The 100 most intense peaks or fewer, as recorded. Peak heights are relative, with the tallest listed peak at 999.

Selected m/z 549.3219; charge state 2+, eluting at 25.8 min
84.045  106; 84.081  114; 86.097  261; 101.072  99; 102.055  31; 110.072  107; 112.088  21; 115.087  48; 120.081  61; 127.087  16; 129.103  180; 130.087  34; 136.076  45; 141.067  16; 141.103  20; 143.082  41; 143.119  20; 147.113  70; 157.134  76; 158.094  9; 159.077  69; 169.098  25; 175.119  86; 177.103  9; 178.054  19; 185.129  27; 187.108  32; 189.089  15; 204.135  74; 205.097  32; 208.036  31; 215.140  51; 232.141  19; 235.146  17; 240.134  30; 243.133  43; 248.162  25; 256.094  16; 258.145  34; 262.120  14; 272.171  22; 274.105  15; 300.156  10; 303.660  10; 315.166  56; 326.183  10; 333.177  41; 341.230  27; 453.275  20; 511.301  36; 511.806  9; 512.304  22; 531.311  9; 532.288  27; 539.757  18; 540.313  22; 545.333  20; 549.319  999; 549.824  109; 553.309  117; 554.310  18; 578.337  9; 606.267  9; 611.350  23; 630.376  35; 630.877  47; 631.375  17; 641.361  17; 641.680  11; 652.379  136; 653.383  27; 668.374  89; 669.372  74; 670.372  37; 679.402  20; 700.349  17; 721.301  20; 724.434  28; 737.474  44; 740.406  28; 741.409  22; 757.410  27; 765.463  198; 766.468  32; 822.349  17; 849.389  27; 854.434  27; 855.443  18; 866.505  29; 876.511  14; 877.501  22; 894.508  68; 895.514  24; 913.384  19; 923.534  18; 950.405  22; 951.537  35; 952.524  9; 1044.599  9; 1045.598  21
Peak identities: 84.081 imm K-NH3; 86.097 imm L/I; 112.088 imm R-NH3; 129.103 y1-H2O+; 130.087 y1-NH3+; 147.113 y1+; 157.134 a2+; 185.129 b2+; 315.166 y2-H2O+; 333.177 y2+; 341.230 b3+; 540.313 precursor-H2O++; 545.333 y4+; 549.319 precursor++; 549.824 precursor++ isotope; 553.309 b5+; 554.310 b5+ isotope; 652.379 b6+; 653.383 b6+ isotope; 757.410 y6+; 765.463 b7+; 766.468 b7+ isotope
Best hit: AIRPDVLE[+57.0215]K
Match confidence: 0.75
Not ruled out: other 0.25

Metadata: The sample is from Burkholderia sp. H5.7(2011). Cell pellets lysed in SDS buffer with freeze-thaw and bead beating; SDS-PAGE lanes cut into four sections, in-gel trypsin digestion; nanoLC C18 60 min gradient, Q Exactive HF data-dependent MS/MS; three technical replicates. Digestion protease: trypsin.